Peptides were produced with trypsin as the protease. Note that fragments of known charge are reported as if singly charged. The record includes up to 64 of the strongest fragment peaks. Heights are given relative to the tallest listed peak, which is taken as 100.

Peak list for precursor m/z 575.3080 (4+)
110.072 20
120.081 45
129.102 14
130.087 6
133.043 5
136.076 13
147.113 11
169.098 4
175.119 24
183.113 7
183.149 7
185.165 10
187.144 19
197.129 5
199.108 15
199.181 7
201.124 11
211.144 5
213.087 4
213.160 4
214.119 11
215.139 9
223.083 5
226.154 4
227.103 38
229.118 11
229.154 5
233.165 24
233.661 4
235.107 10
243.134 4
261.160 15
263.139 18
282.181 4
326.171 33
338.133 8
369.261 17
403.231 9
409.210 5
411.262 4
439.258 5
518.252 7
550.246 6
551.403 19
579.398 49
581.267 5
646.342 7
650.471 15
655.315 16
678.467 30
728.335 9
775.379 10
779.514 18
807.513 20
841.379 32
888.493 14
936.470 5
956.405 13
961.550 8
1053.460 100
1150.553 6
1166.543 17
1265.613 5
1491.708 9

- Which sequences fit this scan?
  RIVPIVEPEVLPDGEHDLDR 99%

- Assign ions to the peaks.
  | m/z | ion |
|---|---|
| 175.119 | y1 +R |
| 403.231 | y3 +LD |
| 518.252 | y4 +D |
| 655.315 | y5 +H |
| 841.379 | y7 +GE |
| 956.405 | y8 +D |
| 1053.460 | y9 +P |
| 1166.543 | y10 +L |
| 1265.613 | y11 +V |
| 1491.708 | y13 +PE |
| 369.261 | b3 +RIV |
| 233.661 | b4++ +P |
| 579.398 | b5 +I |
| 678.467 | b6 +V |
| 807.513 | b7 +E |
| 551.403 | a5 |
| 650.471 | a6 |
| 779.514 | a7 |
| 183.149 | internal PI-CO |
| 185.165 | internal IV-CO |
| 197.129 | internal VP |
| 199.108 | internal EP-CO |
| 201.124 | internal VE-CO |
| 211.144 | internal PI |
| 213.087 | internal PD |
| 213.160 | internal IV |
| 227.103 | internal EP |
| 229.118 | internal VE |
| 326.171 | internal VEP |
| 439.258 | internal PIVE |
| 110.072 | immonium H |

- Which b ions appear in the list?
  b3, b4, b5, b6 and b7.

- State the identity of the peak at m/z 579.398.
  The peak at m/z 579.398 comes from b5, that is, the first 5 residues (RIVPI), charge 1+.

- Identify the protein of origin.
  Fructose-bisphosphate aldolase (LOC118274664, A0A9R0DU87, Spodoptera frugiperda), residues 210 to 229; it is shared, with other genes numbering 2.